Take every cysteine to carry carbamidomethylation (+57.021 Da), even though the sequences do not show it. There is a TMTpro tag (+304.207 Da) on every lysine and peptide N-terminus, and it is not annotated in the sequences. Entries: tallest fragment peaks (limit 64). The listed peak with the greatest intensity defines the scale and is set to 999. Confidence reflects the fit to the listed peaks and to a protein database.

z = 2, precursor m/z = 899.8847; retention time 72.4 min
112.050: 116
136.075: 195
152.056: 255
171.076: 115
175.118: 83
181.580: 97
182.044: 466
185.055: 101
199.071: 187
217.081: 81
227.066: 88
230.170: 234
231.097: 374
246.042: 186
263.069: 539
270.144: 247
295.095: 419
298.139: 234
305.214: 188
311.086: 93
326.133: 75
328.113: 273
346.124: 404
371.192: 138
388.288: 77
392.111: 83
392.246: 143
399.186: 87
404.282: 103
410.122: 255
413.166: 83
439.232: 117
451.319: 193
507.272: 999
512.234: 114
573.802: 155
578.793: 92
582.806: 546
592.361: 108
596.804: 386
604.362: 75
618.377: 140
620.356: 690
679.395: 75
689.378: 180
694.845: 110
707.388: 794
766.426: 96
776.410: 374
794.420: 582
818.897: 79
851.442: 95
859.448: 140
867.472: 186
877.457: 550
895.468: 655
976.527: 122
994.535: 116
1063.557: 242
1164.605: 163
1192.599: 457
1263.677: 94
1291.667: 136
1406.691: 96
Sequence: SDISSTVS[Phospho]EVDM[Oxidation]E
How sure: 0.99
Molecular formula: C63[13C]7H117N14[15N]2O34PS | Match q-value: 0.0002 | Organism: Mus musculus
Matched peaks: b(2) = 507.272; b(4) = 707.388; b(3) = 620.356; b(6) = 895.468; b(5) = 794.420; b(6)-H2O = 877.457; int DM[Oxidation] = 263.069; b(9)-H3PO4 = 1192.599; y(2) = 295.095; y(3)-CH4SO = 346.124; y(2)-CH4SO = 231.097; b(5)-H2O = 776.410; y(3) = 410.122; b(8)-H3PO4 = 1063.557; tag ion = 305.214; a(6) = 867.472; b(4)-H2O = 689.378; b(1) = 392.246; b(10)-H3PO4 = 1291.667; b(7)-H2O = 976.527; b(7) = 994.535; a(3) = 592.361; a(5) = 766.426; b(11)-H3PO4 = 1406.691; y(3)-H2O = 392.111; a(4) = 679.395

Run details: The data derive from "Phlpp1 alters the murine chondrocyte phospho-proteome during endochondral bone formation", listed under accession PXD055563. The sample under study is from Mus musculus. The sample was digested using trypsin. MS instrument: Orbitrap Fusion Lumos.